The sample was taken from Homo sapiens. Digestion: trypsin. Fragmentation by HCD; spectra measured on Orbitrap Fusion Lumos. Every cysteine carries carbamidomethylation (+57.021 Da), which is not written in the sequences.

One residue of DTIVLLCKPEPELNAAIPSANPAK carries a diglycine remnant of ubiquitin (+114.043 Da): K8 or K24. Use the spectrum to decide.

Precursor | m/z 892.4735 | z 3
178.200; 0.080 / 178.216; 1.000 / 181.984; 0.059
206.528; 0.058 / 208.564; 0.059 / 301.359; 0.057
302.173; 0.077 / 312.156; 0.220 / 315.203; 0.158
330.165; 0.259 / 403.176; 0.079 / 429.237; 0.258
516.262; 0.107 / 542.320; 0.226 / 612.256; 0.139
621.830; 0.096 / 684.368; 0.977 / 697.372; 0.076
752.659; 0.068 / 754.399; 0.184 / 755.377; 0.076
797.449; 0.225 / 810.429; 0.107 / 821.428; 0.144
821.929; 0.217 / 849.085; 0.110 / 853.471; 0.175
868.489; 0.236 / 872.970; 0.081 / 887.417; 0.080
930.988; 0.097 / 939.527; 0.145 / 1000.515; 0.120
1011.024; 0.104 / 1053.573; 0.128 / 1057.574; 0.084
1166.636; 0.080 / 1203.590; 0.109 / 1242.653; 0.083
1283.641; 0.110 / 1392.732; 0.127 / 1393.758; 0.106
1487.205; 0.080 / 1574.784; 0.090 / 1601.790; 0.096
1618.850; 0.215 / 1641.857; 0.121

With the modification at K8, the peptide reads DTIVLLCK[+114.0429]PEPELNAAIPSANPAK. With the modification on K8 there is a fit to y7 at 684.368, y8 at 797.449 and y9 at 868.489; with it on K24 there is not.

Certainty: 99%
Annotated peaks: 315.203: y3, 684.368: y7, 797.449: y8, 868.489: y9, 939.527: y10, 1053.573: y11, 1166.636: y12, 1392.732: y14, 1618.850: y16, 930.988: y17++, 1011.024: y18++, 330.165: b3, 429.237: b4, 542.320: b5, 1057.574: b8, 755.377: b12++, 1601.790: y16-NH3, 312.156: b3-H2O, 302.173: a3, 403.176: internal-CK[+114.0429], 516.262: internal-LCK[+114.0429]